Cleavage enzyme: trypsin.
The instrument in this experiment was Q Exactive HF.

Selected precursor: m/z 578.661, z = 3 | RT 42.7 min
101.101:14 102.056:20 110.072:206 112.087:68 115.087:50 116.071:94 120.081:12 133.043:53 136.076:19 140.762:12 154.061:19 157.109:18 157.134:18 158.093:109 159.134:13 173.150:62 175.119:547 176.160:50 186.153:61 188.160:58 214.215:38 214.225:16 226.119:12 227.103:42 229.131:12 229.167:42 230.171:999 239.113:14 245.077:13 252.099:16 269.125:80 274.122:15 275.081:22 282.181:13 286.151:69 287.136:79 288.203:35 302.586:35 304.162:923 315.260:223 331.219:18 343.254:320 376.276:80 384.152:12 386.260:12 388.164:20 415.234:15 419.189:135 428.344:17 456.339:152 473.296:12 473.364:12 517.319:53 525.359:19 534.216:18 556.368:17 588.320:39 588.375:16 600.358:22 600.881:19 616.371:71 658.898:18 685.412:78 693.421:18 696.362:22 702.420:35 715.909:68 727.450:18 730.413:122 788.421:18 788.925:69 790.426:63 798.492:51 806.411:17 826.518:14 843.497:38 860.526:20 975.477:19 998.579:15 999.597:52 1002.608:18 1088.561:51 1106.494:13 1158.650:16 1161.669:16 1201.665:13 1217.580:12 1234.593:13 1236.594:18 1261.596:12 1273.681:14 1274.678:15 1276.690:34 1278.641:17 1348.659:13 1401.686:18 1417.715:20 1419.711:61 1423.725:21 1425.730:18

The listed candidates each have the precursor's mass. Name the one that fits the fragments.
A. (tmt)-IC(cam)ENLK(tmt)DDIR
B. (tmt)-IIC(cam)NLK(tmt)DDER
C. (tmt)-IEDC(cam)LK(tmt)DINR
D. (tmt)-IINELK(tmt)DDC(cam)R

(tmt)-IIC(cam)NLK(tmt)DDER (B).

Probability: 0.99
Marked peaks: 102.056 immonium E; 112.087 immonium R-NH3; 133.043 immonium C(cam); 157.109 y1-H2O; 158.093 y1-NH3; 175.119 y1; 230.171 tag ion; 245.077 internal DE; 274.122 internal IC(cam); 275.081 internal C(cam)N; 286.151 y2-H2O; 287.136 y2-NH3; 304.162 y2; 315.260 a1; 343.254 b1; 388.164 internal IC(cam)N; 419.189 y3; 428.344 a2; 456.339 b2; 473.296 internal K(tmt)D; 534.216 y4; 588.320 internal K(tmt)DD; 588.375 a3; 600.881 b6 2+; 616.371 b3; 696.362 y9 2+; 702.420 a4; 715.909 b8 2+; 730.413 b4; 843.497 b5; 1261.596 y8-NH3; 1278.641 y8